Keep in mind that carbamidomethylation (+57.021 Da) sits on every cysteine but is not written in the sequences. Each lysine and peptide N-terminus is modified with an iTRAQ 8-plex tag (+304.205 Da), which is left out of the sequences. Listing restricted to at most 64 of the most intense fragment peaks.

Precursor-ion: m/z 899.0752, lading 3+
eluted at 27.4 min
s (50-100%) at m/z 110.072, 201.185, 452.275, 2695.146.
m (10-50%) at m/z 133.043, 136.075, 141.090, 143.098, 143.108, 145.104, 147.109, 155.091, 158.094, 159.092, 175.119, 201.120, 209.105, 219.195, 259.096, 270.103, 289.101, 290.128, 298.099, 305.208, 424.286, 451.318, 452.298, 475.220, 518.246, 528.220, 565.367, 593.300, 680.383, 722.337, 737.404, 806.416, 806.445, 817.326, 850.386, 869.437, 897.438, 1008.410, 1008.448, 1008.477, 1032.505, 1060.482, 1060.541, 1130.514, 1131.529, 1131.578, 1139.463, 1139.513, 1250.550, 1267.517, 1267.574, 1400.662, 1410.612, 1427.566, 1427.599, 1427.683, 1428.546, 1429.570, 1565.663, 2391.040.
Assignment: FIDGCYAHCQMGTQETWMR (very high, 99%)
PTMs: only the fixed ones
Theoretical neutral mass: 2694.1754 Da
Precursor mass error: +10.5 ppm
Cleavages seen: 13 of 18
Precursor neutral mass: 2694.204 Da
Order not shown by the fragments: Y6-A7, G12-T13, E15-M18
Fragment matches: imm. H = 110.07; imm. C(cam) = 133.04; imm. Y = 136.08; y1-NH3 = 158.09; imm. W = 159.09; y1 = 175.12; int AH = 209.11; int HC-CO = 270.10; int HC = 298.10; a1 = 424.29; b1 = 452.28; y3-NH3 = 475.22; b2 = 565.37; b3 = 680.38; y5 = 722.34; b4 = 737.40; y6 = 850.39; b5 = 897.44; y16++ = 1008.41; y8 = 1008.45; b7 = 1131.53; y9 = 1139.51; y10-NH3 = 1250.55; y10 = 1267.57; b9-H2O = 1410.61; y11 = 1427.60

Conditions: Species sampled: Arachis hypogaea. Recorded for this sample: run type: fraction series; material: shell; extract: high-pH reversed-phase peptide fraction; itraq channels: mixed treatment conditions. Digestion was done with trypsin. These spectra were measured on TripleTOF 5600.